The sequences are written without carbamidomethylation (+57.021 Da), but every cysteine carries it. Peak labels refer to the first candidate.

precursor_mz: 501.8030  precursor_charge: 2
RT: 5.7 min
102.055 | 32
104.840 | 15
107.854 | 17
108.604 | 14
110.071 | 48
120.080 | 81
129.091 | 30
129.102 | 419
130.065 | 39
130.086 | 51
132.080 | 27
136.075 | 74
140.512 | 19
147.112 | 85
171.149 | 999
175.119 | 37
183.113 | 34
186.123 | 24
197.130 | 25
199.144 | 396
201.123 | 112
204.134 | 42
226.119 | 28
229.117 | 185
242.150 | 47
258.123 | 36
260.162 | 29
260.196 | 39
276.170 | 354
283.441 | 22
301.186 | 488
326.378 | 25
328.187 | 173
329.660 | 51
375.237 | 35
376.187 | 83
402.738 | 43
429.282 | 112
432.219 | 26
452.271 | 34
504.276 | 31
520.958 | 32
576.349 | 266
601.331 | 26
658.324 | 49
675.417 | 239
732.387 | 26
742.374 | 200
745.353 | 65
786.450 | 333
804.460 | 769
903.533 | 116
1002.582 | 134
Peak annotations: 147.112 y(1)+, 204.134 y(2)+, 301.186 y(3)+, 429.282 y(4)+, 576.349 y(5)+, 675.417 y(6)+, 804.460 y(7)+, 402.738 y(7)++, 903.533 y(8)+, 452.271 y(8)++, 199.144 b(2)+, 328.187 b(3)+, 129.102 y(1)-H2O+, 130.086 y(1)-NH3+, 186.123 y(2)-H2O+, 786.450 y(7)-H2O+, 171.149 a(2)+, 201.123 int. VE-CO, 229.117 int. VE, 276.170 int. FK, 375.237 int. VFK, 376.187 int. EVF, 102.055 immonium E, 120.080 immonium F
What it could be:
1. VVEVFKPGK (confident, 99%)
Modified residues: none; Molecular formula: C48H79N11O12; Calculated mass: 1001.5910 Da; Share of listed intensity explained: 81%; Bonds covered: 8 of 8

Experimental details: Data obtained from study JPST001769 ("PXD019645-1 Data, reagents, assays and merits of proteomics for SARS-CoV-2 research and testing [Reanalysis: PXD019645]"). Proteolytic enzyme: trypsin. Instrument used: Orbitrap Fusion Lumos.